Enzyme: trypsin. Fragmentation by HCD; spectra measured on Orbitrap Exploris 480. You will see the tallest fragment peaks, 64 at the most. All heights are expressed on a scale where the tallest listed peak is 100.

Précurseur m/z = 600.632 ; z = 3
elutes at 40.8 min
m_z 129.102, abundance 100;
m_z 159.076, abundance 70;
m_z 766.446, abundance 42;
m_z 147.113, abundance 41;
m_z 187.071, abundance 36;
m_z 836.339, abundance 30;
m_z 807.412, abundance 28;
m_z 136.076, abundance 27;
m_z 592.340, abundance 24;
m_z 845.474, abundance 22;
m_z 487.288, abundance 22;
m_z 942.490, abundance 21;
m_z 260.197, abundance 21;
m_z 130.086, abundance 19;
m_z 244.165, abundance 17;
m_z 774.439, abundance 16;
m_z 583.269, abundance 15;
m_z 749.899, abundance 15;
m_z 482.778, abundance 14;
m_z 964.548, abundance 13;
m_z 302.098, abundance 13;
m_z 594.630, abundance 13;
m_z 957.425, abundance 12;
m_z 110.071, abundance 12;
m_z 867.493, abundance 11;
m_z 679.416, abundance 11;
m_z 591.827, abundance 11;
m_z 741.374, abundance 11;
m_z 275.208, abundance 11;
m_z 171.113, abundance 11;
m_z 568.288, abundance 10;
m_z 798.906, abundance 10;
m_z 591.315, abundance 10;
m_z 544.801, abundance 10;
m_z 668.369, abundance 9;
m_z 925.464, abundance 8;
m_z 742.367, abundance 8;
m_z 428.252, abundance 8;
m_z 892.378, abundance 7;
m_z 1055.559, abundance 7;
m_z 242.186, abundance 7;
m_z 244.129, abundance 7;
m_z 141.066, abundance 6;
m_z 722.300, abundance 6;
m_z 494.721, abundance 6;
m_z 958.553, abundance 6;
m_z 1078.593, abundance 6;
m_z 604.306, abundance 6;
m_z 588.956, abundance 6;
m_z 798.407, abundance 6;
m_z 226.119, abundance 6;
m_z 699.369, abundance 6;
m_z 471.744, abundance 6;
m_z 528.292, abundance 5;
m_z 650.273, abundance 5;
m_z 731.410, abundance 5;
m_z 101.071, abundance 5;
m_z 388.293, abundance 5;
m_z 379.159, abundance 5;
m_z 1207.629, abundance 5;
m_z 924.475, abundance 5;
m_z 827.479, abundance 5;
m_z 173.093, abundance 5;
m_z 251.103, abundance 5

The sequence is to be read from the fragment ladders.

The precursor ion (m/z 600.632, charge 3+) has a neutral mass of 1798.874 Da.

The y series goes from the C-terminus, and its starting value is water plus a proton (19.018):
y1 147.113: +128.095 = K
y2 275.208: +128.095 = K
y3 388.293: +113.085 = L/I
y5 679.416: +291.123 = tentatively Q + Y, order unknown
y6 766.446: +87.030 = S
y7 867.493: +101.047 = T
y8 964.548: +97.055 = P
y9 1078.593: +114.045 = N
y10 1207.629: +129.036 = E
Last y -> MH+ (whole peptide): 592.25 = an unassigned stretch

Series: b; read from: N-terminus; start: a proton (1.007):
b(n) 187.071: +186.064 = tentatively W, or A + D, or E + G, order unknown
b(n) 302.098: +115.027 = D
b(n) 722.300: +420.202 = an unassigned stretch
b(n) 836.339: +114.039 = N

Given the precursor mass, the b ion at 302.098 and the y ion at 1207.629 break bonds that are 291.16 apart: tentatively K + Y, order unknown

Together the steps give [186.064]D[291.16]ENPTS[291.123]LKK, with each open stretch written as its mass. Leu and Ile weigh the same, so both are written L.

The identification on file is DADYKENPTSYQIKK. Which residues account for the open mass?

The gap of 186.064 is DA, calculated 186.064.
The gap of 291.16 is YK, calculated 291.158.
The gap of 291.123 is YQ, calculated 291.122.
Its calculated mass is 1798.874 Da, and the precursor gives 1798.874.

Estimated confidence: almost certain
Explained peaks: 147.11: y1 | 275.21: y2 | 388.29: y3 | 679.42: y5 | 766.45: y6 | 867.49: y7 | 964.55: y8 | 482.78: y8^2+ | 1078.59: y9 | 1207.63: y10 | 668.37: y11^2+ | 749.90: y12^2+ | 807.41: y13^2+ | 187.07: b2 | 302.10: b3 | 722.30: b6 | 836.34: b7 | 129.10: y1-H2O | 130.09: y1-NH3 | 798.41: y13-H2O^2+ | 798.91: y13-NH3^2+ | 159.08: a2 | 594.63: parent-H2O^3+ | 242.19: internal IK | 251.10: internal SY | 379.16: internal SYQ | 101.07: immonium Q | 136.08: immonium Y